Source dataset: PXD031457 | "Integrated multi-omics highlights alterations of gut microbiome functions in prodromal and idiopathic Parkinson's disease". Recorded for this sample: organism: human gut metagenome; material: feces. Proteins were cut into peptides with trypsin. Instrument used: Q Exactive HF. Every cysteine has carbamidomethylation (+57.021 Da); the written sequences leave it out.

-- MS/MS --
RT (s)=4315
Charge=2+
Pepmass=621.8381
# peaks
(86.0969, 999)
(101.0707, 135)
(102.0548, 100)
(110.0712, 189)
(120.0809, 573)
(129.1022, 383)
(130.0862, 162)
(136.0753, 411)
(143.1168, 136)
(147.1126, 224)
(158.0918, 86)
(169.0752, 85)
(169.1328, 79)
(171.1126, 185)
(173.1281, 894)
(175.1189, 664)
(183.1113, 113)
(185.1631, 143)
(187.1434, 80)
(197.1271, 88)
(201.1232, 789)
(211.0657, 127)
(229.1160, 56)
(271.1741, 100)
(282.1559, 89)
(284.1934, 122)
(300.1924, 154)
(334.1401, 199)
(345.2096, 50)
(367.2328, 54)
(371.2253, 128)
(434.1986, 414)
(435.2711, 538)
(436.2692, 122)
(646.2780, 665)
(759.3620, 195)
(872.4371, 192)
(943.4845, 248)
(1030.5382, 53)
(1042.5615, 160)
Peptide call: TVVALLPDSGDR, secure
Modified residues: none; Monoisotopic mass: 1241.6616 Da; Mass error: +0.1 ppm; Explained intensity: 57%; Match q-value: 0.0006; Precursor neutral mass: 1241.662 Da; Order not shown by the fragments: T1-V2, P7-D8, S9-D11
Assigned peaks:
86.0969  L/I immonium
143.1168  int VA-CO
158.0918  y1-NH3
171.1126  int VA
173.1281  a2
175.1189  y1
183.1113  b2-H2O
201.1232  b2
284.1934  int VAL
300.1924  b3
371.2253  b4
434.1986  y4
646.2780  y6
759.3620  y7
943.4845  y9